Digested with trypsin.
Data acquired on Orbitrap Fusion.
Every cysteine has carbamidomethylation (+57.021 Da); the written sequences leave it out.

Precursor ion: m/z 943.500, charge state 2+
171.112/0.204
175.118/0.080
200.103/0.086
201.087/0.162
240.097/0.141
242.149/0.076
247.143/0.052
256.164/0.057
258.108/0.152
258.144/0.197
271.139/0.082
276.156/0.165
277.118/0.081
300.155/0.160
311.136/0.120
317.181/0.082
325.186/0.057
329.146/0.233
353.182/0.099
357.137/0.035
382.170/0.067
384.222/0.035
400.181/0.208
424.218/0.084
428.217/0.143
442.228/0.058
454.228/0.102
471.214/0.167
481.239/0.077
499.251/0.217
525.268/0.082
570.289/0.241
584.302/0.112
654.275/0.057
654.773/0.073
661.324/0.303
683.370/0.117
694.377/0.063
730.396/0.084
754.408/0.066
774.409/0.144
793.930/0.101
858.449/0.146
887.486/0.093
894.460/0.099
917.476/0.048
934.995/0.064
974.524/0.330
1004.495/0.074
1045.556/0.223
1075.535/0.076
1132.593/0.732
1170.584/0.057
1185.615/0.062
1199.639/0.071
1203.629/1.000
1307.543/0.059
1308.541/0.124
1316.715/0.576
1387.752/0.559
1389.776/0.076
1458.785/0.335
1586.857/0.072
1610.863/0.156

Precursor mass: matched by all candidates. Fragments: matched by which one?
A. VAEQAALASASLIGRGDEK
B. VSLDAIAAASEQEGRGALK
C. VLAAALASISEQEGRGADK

VAEQAALASASLIGRGDEK, option A.

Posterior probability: 0.99
Labelled peaks:
m/z 171.112: b2
m/z 200.103: int QA
m/z 201.087: int AE
m/z 240.097: int EQ-H2O
m/z 256.164: int AAL
m/z 258.108: int EQ
m/z 258.144: y2-H2O
m/z 271.139: int QAA
m/z 276.156: y2
m/z 300.155: b3
m/z 311.136: int AEQ-H2O
m/z 329.146: int AEQ
m/z 384.222: int QAAL
m/z 400.181: int AEQA
m/z 428.217: b4
m/z 481.239: b5-H2O
m/z 499.251: b5
m/z 570.289: b6
m/z 661.324: y6
m/z 683.370: b7
m/z 694.377: y14++
m/z 754.408: b8
m/z 774.409: y7
m/z 793.930: y16++
m/z 858.449: y17++
m/z 887.486: y8
m/z 894.460: b10-H2O
m/z 934.995: precursor-NH3++
m/z 974.524: y9
m/z 1045.556: y10
m/z 1132.593: y11
m/z 1185.615: y12-H2O
m/z 1203.629: y12
m/z 1316.715: y13
m/z 1387.752: y14
m/z 1458.785: y15
m/z 1586.857: y16
m/z 1610.863: b17